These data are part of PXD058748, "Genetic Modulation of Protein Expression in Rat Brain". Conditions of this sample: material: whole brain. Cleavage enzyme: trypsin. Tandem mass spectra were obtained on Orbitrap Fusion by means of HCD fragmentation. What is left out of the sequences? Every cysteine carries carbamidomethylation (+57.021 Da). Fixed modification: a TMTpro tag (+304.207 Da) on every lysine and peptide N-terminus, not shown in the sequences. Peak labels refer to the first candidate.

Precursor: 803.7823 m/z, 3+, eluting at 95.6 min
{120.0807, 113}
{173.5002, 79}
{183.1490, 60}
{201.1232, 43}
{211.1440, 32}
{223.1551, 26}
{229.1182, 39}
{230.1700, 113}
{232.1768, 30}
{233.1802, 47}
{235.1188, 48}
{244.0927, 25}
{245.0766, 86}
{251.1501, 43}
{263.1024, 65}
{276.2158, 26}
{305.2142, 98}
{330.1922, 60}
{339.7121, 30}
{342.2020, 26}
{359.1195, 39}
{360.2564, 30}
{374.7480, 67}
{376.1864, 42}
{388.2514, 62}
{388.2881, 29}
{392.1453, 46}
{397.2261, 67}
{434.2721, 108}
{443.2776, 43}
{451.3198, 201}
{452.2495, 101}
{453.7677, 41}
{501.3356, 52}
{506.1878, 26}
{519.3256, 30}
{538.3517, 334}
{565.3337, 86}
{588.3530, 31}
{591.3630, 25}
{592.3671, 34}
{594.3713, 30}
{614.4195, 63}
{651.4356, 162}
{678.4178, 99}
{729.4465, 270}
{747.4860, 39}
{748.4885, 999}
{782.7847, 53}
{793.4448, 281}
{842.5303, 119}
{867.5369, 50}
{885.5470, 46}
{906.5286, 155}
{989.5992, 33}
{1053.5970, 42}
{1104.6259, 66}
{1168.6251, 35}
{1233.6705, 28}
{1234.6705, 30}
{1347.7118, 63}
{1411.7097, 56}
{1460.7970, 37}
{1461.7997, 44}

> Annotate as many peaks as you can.
mz,ion
120.0807,imm F
183.1490,int. PL-CO
201.1232,int. LS
211.1440,int. PL
223.1551,int. LH-CO
229.1182,int. LD
235.1188,int. HP
244.0927,int. EN
245.0766,int. DE
251.1501,int. LH
263.1024,int. FD
305.2142,whole tag
342.2020,int. LLD
359.1195,int. DEN
374.7480,y4++
376.1864,int. DIF
392.1453,int. FDE
434.2721,y5-H2O++
443.2776,y5++
451.3198,y1
452.2495,b1
501.3356,b2-CH4SO
506.1878,int. FDEN
538.3517,y2
565.3337,b2
614.4195,b3-CH4SO
651.4356,y3
678.4178,b3
729.4465,b4-CH4SO
748.4885,y4
793.4448,b4
842.5303,b5-CH4SO
867.5369,y5-H2O
885.5470,y5
906.5286,b5
989.5992,b6-CH4SO
1053.5970,b6
1104.6259,b7-CH4SO
1168.6251,b7
1233.6705,b8-CH4SO
1234.6705,b8-CH4SO 13C
1347.7118,b9-CH4SO
1411.7097,b9
1460.7970,b10-CH4SO
1461.7997,b10-CH4SO 13C

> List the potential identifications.
M(ox)LLDIFDENLHPLSK, confident, 99%

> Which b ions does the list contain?
b1, b2, b3, b4, b5, b6, b7 and b9.

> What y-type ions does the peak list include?
y1, y2, y3, y4 and y5.